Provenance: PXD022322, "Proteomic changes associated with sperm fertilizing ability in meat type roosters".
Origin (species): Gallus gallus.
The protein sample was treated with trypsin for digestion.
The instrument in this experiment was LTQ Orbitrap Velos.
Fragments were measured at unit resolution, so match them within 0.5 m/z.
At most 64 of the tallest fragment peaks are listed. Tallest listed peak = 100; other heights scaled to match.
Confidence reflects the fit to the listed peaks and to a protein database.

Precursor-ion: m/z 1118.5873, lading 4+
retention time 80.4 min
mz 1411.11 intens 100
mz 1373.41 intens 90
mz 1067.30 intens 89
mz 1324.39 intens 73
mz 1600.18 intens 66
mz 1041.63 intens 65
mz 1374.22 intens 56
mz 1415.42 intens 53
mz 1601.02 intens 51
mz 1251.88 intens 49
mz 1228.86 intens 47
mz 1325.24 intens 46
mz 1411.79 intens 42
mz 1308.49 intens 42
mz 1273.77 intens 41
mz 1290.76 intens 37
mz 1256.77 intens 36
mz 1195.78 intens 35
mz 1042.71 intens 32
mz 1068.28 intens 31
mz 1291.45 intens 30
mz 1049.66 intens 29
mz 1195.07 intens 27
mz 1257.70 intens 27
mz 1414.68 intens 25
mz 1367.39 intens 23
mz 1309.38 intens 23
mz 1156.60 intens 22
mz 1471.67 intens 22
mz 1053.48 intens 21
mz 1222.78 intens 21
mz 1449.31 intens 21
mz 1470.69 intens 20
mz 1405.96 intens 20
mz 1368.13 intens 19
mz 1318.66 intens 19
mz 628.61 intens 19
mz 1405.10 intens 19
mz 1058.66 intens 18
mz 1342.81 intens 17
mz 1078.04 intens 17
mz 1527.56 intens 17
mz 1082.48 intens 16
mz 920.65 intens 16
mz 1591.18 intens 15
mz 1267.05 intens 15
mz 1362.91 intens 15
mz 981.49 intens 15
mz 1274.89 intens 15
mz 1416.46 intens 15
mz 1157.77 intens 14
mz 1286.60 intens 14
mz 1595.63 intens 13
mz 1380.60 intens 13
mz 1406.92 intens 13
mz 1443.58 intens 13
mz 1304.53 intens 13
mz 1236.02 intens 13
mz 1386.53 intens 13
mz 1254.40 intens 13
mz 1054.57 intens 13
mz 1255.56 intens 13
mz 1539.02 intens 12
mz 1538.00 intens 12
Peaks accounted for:
1041.63 → y9
1156.60 → y10 +D
1342.81 → y12 +AD
1470.69 → y13 +K
1195.07 → y20++
1251.88 → y21++ +L
1308.49 → y22++ +I
1386.53 → y24++ +GV
1414.68 → y25++ +G
1471.67 → y26++ +I
981.49 → y26+++
1600.18 → y28++ +PC(cam)
1324.39 → y35+++
1373.41 → y36+++ +F
1411.11 → y37+++ +L
1273.77 → b11
1042.71 → y9 iso1
1157.77 → y10 iso1
1274.89 → b11 iso1
Call: QLLFTADNRVDPC(cam)IGGVILFHETLYQKADDGRPFPQVIK [high, 99%]
PTMs: carbamidomethylation on C13
Molecular formula: C203H316N54O58S
Error: +1.0 ppm
Matched intensity: 40%
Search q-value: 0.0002
From protein: Fructose-bisphosphate aldolase (ALDOA, A0A8V0X7U8)
Position in protein: 61-99
Order not fixed by the main ion series: Q1-L2, T5-D11, P12-C13, G16-V17, F20-Q26, A28-D29, G31-K39